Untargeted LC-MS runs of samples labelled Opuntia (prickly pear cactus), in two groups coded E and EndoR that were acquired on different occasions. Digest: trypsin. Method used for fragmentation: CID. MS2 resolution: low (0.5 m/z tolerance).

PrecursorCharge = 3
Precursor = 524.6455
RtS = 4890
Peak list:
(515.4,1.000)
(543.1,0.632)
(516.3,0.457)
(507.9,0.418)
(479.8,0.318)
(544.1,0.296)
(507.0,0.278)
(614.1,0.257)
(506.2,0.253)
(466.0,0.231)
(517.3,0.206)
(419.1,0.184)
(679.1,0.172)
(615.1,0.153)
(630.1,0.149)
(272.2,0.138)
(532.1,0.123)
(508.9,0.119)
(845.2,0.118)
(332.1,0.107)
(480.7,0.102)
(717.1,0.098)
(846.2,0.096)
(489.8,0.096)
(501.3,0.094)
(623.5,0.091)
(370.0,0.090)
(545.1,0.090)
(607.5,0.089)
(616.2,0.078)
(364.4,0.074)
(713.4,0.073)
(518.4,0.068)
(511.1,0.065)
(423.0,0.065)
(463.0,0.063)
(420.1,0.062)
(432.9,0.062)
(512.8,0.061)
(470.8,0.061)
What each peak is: 272.2: y4^2; 364.4: y6^2; 423.0: b7^2; 470.8: b8-H2O^2; 479.8: b8^2; 506.2: b9-H2O^2; 515.4: b9^2; 543.1: y4; 544.1: y4 13C; 614.1: y5; 845.2: b7
Peptide candidates: {"KLVFLDELAPWIK": "probable, 90%"}
Chemical formula: C78H122N16O18
Theoretical neutral mass: 1570.9123 Da